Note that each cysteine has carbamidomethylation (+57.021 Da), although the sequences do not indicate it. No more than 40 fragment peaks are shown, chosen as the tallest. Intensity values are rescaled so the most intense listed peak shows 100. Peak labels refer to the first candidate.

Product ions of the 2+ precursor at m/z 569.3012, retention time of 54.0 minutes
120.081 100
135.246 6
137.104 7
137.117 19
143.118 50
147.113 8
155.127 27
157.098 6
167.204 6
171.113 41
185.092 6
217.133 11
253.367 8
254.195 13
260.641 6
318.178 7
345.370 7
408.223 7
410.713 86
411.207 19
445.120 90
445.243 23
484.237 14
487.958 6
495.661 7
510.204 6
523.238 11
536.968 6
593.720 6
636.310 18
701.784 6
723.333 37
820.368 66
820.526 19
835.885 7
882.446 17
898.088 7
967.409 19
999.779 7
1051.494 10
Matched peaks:
- 120.081: imm. F
- 143.118: a2
- 147.113: y1
- 171.113: b2
- 318.178: b3
- 408.223: y3
- 410.713: y7 2+
- 411.207: y7 2+ isotope
- 445.243: int FPSL
- 484.237: y8 2+
- 523.238: y4
Candidates, best first: {"AVFPSLDNFK": 0.99}
Monoisotopic mass: 1136.5866 Da
Error: +1.1 ppm
Matched intensity: 44%
Backbone bonds with an ion: 5 of 9
Organism: Escherichia coli
Observed mass: 1136.588 Da
Residues the ladder does not order: A1-V2, P4-L6, N8-F9

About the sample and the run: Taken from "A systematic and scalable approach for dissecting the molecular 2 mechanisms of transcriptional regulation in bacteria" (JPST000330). This sample is of Escherichia coli origin. SILAC-labelled E. coli lysates were enriched for proteins binding immobilised promoter DNA versus scrambled DNA, digested and analysed by LC-MS/MS on an LTQ Orbitrap Elite. The proteins had been digested by trypsin. Mass spectrometer LTQ Orbitrap Elite, fragmentation HCD.